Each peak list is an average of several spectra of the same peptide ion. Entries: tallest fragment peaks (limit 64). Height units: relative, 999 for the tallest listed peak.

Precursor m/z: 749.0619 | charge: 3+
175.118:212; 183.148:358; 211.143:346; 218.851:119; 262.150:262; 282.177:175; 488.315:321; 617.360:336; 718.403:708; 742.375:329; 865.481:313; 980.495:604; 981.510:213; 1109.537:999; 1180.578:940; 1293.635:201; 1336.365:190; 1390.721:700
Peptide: TANLENVLPLAEDFTEILSR
Confidence: firm
Modified residues: none | Molecular formula: C99H161N25O34 | Share of listed intensity explained: 96% | Bonds covered: 12 of 19 | Source protein: Vitamin D-binding protein (Gc, P21614) | Protein positions: 245-264
Fragment matches:
175.118:212 y1; 183.148:358 int LP-CO; 211.143:346 int LP; 218.851:119 unassigned; 262.150:262 y2; 282.177:175 int PLA; 488.315:321 y4; 617.360:336 y5; 718.403:708 y6; 742.375:329 b7; 865.481:313 y7; 980.495:604 y8; 981.510:213 y8 13C; 1109.537:999 y9; 1180.578:940 y10; 1293.635:201 y11; 1336.365:190 unassigned; 1390.721:700 y12

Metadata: Sample species: Mus musculus. Fragmentation technique: HCD.